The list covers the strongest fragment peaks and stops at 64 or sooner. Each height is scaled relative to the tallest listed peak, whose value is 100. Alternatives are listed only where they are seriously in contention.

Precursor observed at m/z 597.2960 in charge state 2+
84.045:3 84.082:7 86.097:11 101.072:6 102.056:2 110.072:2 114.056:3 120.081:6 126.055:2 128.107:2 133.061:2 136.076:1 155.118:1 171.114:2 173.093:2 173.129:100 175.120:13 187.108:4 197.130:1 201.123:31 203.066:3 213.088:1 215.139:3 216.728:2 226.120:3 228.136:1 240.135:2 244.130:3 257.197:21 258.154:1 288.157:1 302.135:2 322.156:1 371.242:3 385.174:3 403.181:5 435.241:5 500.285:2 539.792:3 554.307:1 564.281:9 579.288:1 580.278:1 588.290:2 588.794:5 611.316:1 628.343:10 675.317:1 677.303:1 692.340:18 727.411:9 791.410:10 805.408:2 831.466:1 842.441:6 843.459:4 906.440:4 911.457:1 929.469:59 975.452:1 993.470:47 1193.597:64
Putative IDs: {"TVSDVQELM[+15.9949]R": "very strong, 99%"}
Modifications: oxidation on M9
Molecular formula: C48H84N14O19S
Calculated mass: 1192.5758 Da
Precursor mass error: +1.4 ppm
Explained intensity: 71%
Cleavages seen: 8 of 9
Source protein: 26S proteasome non-ATPase regulatory subunit 9 (PSMD9, O00233)
Location: 19-28
Protein's organism: Homo sapiens
Precursor neutral mass: 1192.577 Da
Interpreted peaks:
* 84.045 = imm(E-H2O)
* 86.097 = imm(L/I)
* 101.072 = imm(Q)
* 102.056 = imm(E)
* 173.129 = a2
* 175.120 = y1
* 187.108 = int(VS)
* 201.123 = b2
* 203.066 = int(SD)
* 228.136 = int(VQ)
* 288.157 = b3
* 302.135 = int(VSD)
* 322.156 = y2
* 371.242 = y3-CH4SO
* 385.174 = b4-H2O
* 403.181 = b4
* 435.241 = y3
* 500.285 = y4-CH4SO
* 564.281 = y4
* 588.290 = prec-H2O++
* 628.343 = y5-CH4SO
* 675.317 = y5-NH3
* 692.340 = y5
* 727.411 = y6-CH4SO
* 791.410 = y6
* 842.441 = y7-CH4SO
* 906.440 = y7
* 929.469 = y8-CH4SO
* 975.452 = y8-H2O
* 993.470 = y8

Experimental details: The sample was sourced from Homo sapiens. Sample details: extract: MHC class I immunoprecipitated peptides. The analysis was done without digesting the sample with a protease. MS used: orbitrap.